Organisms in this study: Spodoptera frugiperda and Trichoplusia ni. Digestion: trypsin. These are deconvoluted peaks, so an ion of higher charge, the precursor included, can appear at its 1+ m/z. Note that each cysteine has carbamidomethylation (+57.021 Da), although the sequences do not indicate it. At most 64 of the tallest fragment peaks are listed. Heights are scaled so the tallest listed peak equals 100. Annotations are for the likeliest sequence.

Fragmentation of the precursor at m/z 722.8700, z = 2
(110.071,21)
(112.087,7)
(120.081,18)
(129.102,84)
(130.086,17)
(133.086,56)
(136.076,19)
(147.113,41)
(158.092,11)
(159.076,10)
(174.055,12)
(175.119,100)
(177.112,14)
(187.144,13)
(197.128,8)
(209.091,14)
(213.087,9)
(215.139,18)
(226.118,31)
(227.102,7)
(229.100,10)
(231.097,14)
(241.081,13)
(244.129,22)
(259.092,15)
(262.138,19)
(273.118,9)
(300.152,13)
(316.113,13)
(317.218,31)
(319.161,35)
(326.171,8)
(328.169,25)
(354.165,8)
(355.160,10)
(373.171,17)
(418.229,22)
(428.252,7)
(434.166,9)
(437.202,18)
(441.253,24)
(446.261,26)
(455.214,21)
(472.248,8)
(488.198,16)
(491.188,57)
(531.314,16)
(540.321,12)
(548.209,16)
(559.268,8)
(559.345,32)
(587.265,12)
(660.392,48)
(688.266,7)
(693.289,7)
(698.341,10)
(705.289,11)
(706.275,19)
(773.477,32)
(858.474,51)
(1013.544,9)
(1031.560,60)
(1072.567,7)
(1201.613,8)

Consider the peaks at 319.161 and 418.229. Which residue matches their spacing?
For a gap of 99.068, the match is valine (V), with residue mass 99.068.

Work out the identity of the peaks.
  147.113 y(1) +K
  262.138 y(2) +N[Deamidated]
  319.161 y(3) +G
  418.229 y(4) +V
  531.314 y(5) +L
  858.474 y(8) +PMV
  1072.567 y(10) +DV
  1201.613 y(11) +E
  244.129 b(2) +DK
  373.171 b(3) +E
  488.198 b(4) +D
  587.265 b(5) +V
  129.102 y(1)-H2O
  130.086 y(1)-NH3
  226.118 b(2)-H2O
  227.102 b(2)-NH3
  355.160 b(3)-H2O
  559.268 a(5)
  328.169 int. VPM
  441.253 int. PMVL
  540.321 int. PMVLV

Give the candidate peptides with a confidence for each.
{"DKEDVPMVLVGN[Deamidated]K": "99%"}

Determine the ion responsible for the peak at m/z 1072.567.
Ion: y(10). m/z: 1072.567. Corresponds to the last 10 residues (DVPMVLVGNK), charge 1+.

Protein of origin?
small monomeric GTPase (LOC118269644, A0A2H1X0W0, Spodoptera frugiperda), residues 105 to 117.

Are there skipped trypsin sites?
n = 1; after K2.